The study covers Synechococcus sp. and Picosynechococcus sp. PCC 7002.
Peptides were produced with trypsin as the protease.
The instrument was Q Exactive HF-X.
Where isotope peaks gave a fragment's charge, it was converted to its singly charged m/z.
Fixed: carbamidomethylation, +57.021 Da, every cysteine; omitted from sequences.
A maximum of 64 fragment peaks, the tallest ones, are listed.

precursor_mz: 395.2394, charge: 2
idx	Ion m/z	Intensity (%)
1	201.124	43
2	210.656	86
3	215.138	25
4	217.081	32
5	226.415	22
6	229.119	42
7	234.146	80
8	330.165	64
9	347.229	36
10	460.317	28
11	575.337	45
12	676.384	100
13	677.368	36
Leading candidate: ITDLLSK (99%)
Theoretical neutral mass: 788.4644 Da | Share of listed intensity explained: 77% | Bonds covered: 5 of 6 | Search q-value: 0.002 | Measured neutral mass: 788.464 Da | Residues whose order the peaks leave open: S6-K7
Peak identities:
mz,ion
201.124,internal LS
215.138,b2
217.081,internal TD
229.119,internal DL
234.146,y2
330.165,b3
347.229,y3
460.317,y4
575.337,y5
676.384,y6